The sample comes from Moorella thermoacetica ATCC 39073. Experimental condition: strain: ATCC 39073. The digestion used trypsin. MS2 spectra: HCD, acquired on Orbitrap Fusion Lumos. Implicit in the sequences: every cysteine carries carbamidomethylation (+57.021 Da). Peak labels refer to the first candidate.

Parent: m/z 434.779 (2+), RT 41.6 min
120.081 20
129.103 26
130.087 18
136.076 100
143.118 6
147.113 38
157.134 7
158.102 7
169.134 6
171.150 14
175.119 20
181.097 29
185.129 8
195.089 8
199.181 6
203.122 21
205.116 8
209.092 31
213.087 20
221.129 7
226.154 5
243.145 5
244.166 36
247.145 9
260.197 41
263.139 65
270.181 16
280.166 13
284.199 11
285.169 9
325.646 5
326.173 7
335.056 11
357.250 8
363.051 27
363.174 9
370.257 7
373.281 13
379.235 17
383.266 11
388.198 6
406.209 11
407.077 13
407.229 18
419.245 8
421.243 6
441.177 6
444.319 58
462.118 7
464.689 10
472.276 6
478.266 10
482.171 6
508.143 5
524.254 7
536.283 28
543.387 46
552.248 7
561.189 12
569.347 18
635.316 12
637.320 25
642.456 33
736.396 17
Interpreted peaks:
y1-H2O: 129.10
y1-NH3: 130.09
y1: 147.11
b2-H2O: 209.09
y2: 260.20
internal VVA: 270.18
internal VAI: 284.20
b3: 326.17
y7++: 370.26
y3: 373.28
internal VVAI: 383.27
b4-H2O: 407.23
y4: 444.32
b5-H2O: 478.27
y5: 543.39
y6: 642.46
Peptide candidates: {"EPVVAIIK": "very strong"}
Modifications: none | Chemical formula: C41H73N9O11 | Matched intensity: 35% | Backbone bonds with an ion: 7 of 7 | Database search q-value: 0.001 | Observed mass: 867.543 Da | Order taken from the database: none